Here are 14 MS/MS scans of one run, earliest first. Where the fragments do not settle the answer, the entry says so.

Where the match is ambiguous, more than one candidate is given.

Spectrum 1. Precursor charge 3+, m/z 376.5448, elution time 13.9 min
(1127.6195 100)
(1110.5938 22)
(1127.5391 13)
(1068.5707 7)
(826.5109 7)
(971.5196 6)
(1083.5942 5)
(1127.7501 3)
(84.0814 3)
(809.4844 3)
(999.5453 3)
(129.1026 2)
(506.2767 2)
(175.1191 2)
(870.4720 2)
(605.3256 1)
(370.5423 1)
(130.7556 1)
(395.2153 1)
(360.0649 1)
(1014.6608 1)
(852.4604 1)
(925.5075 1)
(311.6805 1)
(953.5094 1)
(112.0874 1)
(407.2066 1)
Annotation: [(175.1191, "y1 +R"), (407.2066, "y3 +MT"), (506.2767, "y4 +V"), (870.4720, "y7 +HAR"), (971.5196, "y8 +T"), (395.2153, "b3 +RTH"), (311.6805, "b5 2+ +AR"), (852.4604, "b7 +VM"), (953.5094, "b8 +T"), (605.3256, "b5-NH3"), (370.5423, "precursor-H2O 3+"), (1127.6195, "precursor"), (112.0874, "immonium R-NH3")]
Peptide matches:
* RTHARVMTR	0.90

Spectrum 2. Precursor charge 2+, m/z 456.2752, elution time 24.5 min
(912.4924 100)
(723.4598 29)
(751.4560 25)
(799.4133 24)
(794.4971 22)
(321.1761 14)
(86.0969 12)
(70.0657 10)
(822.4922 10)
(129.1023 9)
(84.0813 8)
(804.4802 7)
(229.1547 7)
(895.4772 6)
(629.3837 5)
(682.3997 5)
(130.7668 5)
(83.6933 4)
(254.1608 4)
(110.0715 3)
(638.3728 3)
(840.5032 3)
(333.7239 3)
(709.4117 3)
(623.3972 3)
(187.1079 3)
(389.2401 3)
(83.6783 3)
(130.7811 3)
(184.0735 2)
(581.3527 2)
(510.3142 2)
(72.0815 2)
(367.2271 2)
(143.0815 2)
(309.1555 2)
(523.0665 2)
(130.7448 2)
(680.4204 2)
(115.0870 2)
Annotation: [(623.3972, "b6"), (680.4204, "b7 +G"), (751.4560, "b8 +A"), (822.4922, "b9 +A"), (143.0815, "y2-H2O"), (367.2271, "b8-H2O 2+"), (804.4802, "b9-H2O"), (723.4598, "a8"), (794.4971, "a9"), (70.0657, "immonium P"), (84.0813, "immonium K-NH3"), (86.0969, "immonium L/I")]
Peptide matches:
* KPRALGGAAA	0.90

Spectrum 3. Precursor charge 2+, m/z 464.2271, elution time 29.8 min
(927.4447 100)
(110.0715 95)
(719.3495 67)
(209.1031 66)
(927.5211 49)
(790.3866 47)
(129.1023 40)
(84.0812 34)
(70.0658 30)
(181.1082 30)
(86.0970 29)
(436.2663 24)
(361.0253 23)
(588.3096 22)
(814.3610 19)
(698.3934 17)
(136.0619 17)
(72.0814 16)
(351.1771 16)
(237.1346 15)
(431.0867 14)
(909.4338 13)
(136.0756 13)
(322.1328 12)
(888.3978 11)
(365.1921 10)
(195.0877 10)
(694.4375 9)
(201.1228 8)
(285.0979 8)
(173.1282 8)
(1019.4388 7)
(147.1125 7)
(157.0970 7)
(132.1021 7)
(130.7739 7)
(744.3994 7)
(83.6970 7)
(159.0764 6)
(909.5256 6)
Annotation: [(132.1021, "y1 +L"), (588.3096, "y6"), (719.3495, "y7 +M"), (790.3866, "y8 +A"), (209.1031, "b2 +HA"), (351.1771, "y7-H2O 2+"), (322.1328, "b3-H2O"), (181.1082, "a2"), (927.4447, "precursor"), (86.0970, "immonium L/I"), (110.0715, "immonium H")]
Peptide matches:
* HAMGGREGL	0.99

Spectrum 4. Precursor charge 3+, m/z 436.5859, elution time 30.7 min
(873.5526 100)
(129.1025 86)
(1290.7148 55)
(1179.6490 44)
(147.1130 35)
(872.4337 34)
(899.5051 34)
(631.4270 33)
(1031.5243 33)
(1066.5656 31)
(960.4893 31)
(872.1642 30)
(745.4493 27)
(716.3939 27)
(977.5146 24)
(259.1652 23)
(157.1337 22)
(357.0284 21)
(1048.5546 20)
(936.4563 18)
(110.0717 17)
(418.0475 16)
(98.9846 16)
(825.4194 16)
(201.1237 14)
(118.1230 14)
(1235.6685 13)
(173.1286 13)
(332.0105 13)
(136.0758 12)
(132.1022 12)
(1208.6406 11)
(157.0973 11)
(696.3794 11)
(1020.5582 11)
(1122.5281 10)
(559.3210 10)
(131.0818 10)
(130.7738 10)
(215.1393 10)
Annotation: [(147.1130, "y1 +K"), (559.3210, "y5"), (696.3794, "y6 +H"), (825.4194, "y7 +E"), (1066.5656, "y9 +LQ"), (1179.6490, "y10 +L"), (977.5146, "b8"), (1048.5546, "b9 +A"), (129.1025, "y1-H2O"), (936.4563, "y8-NH3"), (960.4893, "b8-NH3"), (1031.5243, "b9-NH3"), (1020.5582, "a9"), (110.0717, "immonium H")]
Peptide matches:
* KLLQEHNNALK	0.99

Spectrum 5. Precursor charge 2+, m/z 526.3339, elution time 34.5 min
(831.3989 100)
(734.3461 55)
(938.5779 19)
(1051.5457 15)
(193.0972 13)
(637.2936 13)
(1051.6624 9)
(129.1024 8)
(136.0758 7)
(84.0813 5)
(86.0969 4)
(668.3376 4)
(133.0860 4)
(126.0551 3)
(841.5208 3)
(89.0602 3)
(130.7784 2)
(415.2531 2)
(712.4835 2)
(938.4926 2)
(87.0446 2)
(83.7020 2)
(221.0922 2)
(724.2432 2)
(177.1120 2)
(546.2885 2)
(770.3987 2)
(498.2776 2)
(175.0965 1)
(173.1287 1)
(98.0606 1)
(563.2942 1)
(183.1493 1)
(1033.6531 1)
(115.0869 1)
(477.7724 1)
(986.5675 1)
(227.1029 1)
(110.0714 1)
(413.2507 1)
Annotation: [(712.4835, "y6"), (841.5208, "y7 +E"), (938.5779, "y8 +P"), (183.1493, "a2"), (1051.6624, "precursor"), (84.0813, "immonium K-NH3"), (86.0969, "immonium L/I")]
Peptide matches:
* LPEAKKPRL	0.90

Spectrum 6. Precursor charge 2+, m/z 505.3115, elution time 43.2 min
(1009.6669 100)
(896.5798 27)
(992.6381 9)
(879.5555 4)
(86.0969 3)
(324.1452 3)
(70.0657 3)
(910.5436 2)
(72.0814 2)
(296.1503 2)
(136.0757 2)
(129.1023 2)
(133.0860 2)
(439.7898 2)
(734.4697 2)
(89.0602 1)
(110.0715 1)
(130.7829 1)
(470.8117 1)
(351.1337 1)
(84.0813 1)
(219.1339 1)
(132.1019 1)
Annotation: [(132.1019, "y1 +L"), (219.1339, "y2 +S"), (910.5436, "y9"), (734.4697, "b7"), (70.0657, "immonium P"), (72.0814, "immonium V"), (84.0813, "immonium K-NH3"), (86.0969, "immonium L/I")]
Peptide matches:
* VPRGPKVGSL	0.90

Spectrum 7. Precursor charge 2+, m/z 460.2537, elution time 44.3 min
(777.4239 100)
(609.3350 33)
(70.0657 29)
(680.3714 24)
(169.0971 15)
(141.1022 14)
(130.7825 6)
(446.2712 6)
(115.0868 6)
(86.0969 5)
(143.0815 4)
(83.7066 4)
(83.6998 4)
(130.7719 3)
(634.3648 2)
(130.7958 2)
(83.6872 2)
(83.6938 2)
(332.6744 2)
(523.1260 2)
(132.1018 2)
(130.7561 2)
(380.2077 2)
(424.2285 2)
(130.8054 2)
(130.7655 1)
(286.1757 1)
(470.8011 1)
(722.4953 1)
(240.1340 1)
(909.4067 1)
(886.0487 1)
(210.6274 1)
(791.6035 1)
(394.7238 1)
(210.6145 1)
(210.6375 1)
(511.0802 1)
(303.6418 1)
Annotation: [(132.1018, "y1 +L"), (446.2712, "y4 +SRA"), (609.3350, "y5 +Y"), (680.3714, "y6 +A"), (777.4239, "y7 +P"), (143.0815, "b2 +AA"), (240.1340, "b3 +P"), (380.2077, "y7-H2O 2+"), (115.0868, "a2"), (141.1022, "int(AP-CO)"), (169.0971, "int(AP)"), (70.0657, "immonium P"), (86.0969, "immonium L/I")]
Peptide matches:
* AAPAYSRAL	0.99

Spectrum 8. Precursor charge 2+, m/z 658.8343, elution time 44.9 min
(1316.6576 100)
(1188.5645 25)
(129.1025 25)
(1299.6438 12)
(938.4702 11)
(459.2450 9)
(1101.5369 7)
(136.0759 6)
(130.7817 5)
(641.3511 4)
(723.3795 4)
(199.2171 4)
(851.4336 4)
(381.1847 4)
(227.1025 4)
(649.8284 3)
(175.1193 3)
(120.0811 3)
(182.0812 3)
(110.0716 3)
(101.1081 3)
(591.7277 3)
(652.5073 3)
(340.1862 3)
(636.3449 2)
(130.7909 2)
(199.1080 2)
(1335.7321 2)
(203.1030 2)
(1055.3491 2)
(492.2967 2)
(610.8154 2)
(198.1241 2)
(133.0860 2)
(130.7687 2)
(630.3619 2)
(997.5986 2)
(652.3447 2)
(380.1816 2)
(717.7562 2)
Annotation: [(175.1193, "y1 +R"), (636.3449, "y5"), (723.3795, "y6 +S"), (851.4336, "y7 +Q"), (938.4702, "y8 +S"), (1101.5369, "y9 +Y"), (1188.5645, "y10 +S"), (198.1241, "b2-H2O"), (199.1080, "b2-NH3"), (101.1081, "a1"), (649.8284, "precursor-H2O 2+"), (1316.6576, "precursor"), (120.0811, "immonium F"), (136.0759, "immonium Y")]
Peptide matches:
* KSYSQSSNLFR	0.99

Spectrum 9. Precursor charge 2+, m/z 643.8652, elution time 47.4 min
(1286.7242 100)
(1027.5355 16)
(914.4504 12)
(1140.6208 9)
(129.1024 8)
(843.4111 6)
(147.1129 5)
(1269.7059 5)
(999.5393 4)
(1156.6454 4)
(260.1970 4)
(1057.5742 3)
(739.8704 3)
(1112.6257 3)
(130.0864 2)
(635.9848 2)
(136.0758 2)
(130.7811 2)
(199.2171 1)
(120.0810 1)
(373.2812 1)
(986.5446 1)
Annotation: [(147.1129, "y1 +K"), (260.1970, "y2 +L"), (373.2812, "y3 +L"), (843.4111, "b7"), (914.4504, "b8 +A"), (1027.5355, "b9 +L"), (1140.6208, "b10 +L"), (129.1024, "y1-H2O"), (130.0864, "y1-NH3"), (999.5393, "a9"), (1112.6257, "a10"), (1286.7242, "precursor")]
Peptide matches:
* RLMEQQGALLK	0.70
* SRAVPMNSALIK	0.15

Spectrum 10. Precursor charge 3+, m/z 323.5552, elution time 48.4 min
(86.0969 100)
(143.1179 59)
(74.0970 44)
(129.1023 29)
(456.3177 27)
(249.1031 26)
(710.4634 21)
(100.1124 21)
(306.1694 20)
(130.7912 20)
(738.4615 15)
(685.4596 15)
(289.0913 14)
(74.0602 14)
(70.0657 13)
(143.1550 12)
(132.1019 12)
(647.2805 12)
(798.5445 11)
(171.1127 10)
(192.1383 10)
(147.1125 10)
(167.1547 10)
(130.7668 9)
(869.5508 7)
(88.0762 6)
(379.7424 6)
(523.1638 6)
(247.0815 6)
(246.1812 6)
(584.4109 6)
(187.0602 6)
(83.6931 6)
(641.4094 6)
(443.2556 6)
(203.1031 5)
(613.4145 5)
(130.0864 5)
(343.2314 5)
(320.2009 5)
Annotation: [(147.1125, "y1 +K"), (74.0602, "y1 2+"), (246.1812, "y2 +V"), (456.3177, "y4 +PI"), (584.4109, "y5 +K"), (685.4596, "y6 +T"), (343.2314, "y6 2+"), (798.5445, "y7 +L"), (171.1127, "b2 +GL"), (129.1023, "y1-H2O"), (130.0864, "y1-NH3"), (143.1179, "a2"), (70.0657, "immonium P"), (86.0969, "immonium L/I")]
Peptide matches:
* GLLTKPIVK	0.99

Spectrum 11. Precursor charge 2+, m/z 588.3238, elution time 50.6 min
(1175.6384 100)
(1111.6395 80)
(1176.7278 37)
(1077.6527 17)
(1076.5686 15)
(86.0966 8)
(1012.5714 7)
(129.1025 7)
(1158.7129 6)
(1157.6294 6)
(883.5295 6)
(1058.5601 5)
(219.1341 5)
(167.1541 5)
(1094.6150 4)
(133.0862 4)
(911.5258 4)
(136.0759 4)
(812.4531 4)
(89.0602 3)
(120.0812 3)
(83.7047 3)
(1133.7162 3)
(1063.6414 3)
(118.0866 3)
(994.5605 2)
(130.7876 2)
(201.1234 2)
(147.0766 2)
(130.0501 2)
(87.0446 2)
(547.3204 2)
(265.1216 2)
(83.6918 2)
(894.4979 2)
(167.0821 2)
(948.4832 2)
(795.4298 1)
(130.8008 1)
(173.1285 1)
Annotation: [(118.0866, "y1 +V"), (265.1216, "y2 +M[+15.9949]"), (812.4531, "b7"), (911.5258, "b8 +V"), (1058.5601, "b9 +M[+15.9949]"), (201.1234, "y2-CH4SO"), (795.4298, "b7-NH3"), (894.4979, "b8-NH3"), (994.5605, "b9-CH4SO"), (883.5295, "a8"), (1175.6384, "precursor")]
Peptide matches:
* RPRATVMVM[+15.9949]V	0.90

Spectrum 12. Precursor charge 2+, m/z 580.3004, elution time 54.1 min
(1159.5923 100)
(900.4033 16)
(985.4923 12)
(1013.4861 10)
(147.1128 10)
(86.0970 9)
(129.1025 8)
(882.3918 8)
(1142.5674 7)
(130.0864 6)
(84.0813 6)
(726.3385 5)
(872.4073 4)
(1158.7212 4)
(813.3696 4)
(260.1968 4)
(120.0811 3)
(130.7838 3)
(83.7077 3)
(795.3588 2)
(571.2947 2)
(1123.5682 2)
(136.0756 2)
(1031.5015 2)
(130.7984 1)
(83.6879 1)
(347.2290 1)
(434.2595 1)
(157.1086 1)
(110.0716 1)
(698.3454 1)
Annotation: [(147.1128, "y1 +K"), (260.1968, "y2 +L"), (347.2290, "y3 +S"), (434.2595, "y4 +S"), (726.3385, "b5"), (813.3696, "b6 +S"), (900.4033, "b7 +S"), (1013.4861, "b8 +L"), (129.1025, "y1-H2O"), (130.0864, "y1-NH3"), (795.3588, "b6-H2O"), (882.3918, "b7-H2O"), (698.3454, "a5"), (872.4073, "a7"), (985.4923, "a8"), (571.2947, "precursor-H2O 2+"), (1159.5923, "precursor"), (84.0813, "immonium K-NH3"), (86.0970, "immonium L/I"), (120.0811, "immonium F"), (136.0756, "immonium Y")]
Peptide matches:
* RQYMFSSLK	0.99

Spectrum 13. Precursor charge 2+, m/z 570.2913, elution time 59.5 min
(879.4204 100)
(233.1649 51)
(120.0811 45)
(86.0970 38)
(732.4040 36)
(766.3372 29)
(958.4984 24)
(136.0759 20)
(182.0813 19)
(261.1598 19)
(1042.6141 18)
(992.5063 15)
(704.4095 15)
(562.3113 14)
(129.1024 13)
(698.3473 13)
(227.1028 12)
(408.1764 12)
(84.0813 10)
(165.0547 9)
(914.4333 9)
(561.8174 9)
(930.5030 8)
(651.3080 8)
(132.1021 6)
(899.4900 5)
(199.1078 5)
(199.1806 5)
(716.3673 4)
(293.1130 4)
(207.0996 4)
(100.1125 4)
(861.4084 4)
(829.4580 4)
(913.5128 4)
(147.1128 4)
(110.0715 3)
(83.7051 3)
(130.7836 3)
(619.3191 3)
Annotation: [(182.0813, "y1 +Y"), (408.1764, "y3 +PE"), (651.3080, "y5 +RS"), (766.3372, "y6 +D"), (879.4204, "y7 +I"), (992.5063, "y8 +L"), (261.1598, "b2 +FL"), (732.4040, "b6"), (829.4580, "b7 +P"), (958.4984, "b8 +E"), (293.1130, "y2-H2O"), (861.4084, "y7-H2O"), (233.1649, "a2"), (704.4095, "a6"), (930.5030, "a8"), (199.1078, "int(PE-CO)"), (227.1028, "int(PE)"), (86.0970, "immonium L/I"), (120.0811, "immonium F"), (136.0759, "immonium Y")]
Peptide matches:
* FLIDRSPEY	0.99

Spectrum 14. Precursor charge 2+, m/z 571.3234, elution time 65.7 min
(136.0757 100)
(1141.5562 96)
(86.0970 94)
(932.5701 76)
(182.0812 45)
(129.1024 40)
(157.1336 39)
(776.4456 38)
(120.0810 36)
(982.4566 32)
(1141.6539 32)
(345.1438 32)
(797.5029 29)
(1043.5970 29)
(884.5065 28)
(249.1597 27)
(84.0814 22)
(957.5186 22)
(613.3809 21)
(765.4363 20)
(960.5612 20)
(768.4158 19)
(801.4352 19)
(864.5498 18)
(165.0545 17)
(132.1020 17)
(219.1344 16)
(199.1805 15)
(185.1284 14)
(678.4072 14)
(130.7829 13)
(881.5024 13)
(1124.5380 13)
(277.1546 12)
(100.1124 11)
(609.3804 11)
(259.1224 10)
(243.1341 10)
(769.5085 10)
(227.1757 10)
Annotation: [(182.0812, "y1 +Y"), (345.1438, "y2 +Y"), (957.5186, "y7"), (185.1284, "b2 +AL"), (797.5029, "b7"), (960.5612, "b8 +Y"), (157.1336, "a2"), (769.5085, "a7"), (932.5701, "a8"), (84.0814, "immonium K-NH3"), (86.0970, "immonium L/I"), (136.0757, "immonium Y")]
Peptide matches:
* ALKKGWLYY	0.90

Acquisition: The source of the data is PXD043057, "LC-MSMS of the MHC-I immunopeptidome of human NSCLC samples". The sample is from Homo sapiens. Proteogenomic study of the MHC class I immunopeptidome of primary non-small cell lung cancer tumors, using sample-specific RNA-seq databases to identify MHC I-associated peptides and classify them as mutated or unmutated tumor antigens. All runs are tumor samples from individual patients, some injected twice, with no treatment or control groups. Frozen tumor tissue homogenized in CHAPS lysis buffer; MHC I complexes immunoprecipitated with W6/32 antibody beads, acid-eluted, peptides desalted on C18 stage tips; label-free nanoLC-MS/MS (C18, positive mode) on Q Exactive HF or Orbitrap Exploris 480. The peptides were measured without protease digestion.